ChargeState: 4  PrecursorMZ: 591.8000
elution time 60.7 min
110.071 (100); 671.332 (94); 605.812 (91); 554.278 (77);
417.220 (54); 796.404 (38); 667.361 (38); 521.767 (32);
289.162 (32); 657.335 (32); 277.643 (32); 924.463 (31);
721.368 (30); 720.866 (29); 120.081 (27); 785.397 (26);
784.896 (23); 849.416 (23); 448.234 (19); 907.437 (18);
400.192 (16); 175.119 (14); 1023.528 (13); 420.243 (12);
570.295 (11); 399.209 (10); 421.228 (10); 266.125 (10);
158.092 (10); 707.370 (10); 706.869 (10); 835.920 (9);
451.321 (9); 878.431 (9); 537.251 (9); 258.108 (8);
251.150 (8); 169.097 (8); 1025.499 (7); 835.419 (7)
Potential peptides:
1) [+304.2071]-DGFRDFPAMVQELHQGGR	confident, 99%
Elemental formula: C97[13C]7H159N29[15N]2O30S
Monoisotopic mass: 2363.1765 Da
Mass error: -2.4 ppm
Bond coverage: 13 of 17
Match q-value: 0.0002
Precursor neutral mass: 2363.171 Da
Order not fixed by the main ion series: G2-D5
Peak assignments: 110.071 (immonium H); 671.332 (b9(2+)); 605.812 (b8(2+)); 554.278 (y5); 417.220 (y4); 796.404 (y7); 667.361 (y6); 521.767 (b6(2+)); 289.162 (y3); 277.643 (y5(2+)); 924.463 (y8); 721.368 (b10(2+) M+1); 720.866 (b10(2+)); 120.081 (immonium F); 785.397 (b11(2+) M+1); 784.896 (b11(2+)); 849.416 (b12(2+)); 448.234 (b5(2+)); 907.437 (y8-17); 400.192 (y4-17); 175.119 (y1); 1023.528 (y9); 420.243 (b1); 570.295 (b7(2+)); 399.209 (y4-18); 266.125 (internal HQ); 158.092 (y1-17); 878.431 (b5-17); 537.251 (y5-17); 258.108 (internal QE); 251.150 (internal LH); 169.097 (internal PA); 1025.499 (b6-17)

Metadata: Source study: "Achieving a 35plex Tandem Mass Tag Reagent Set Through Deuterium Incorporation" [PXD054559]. This one is from Homo sapiens. Conditions of this sample: material: cells. The proteins had been digested by trypsin. Fragmented by HCD.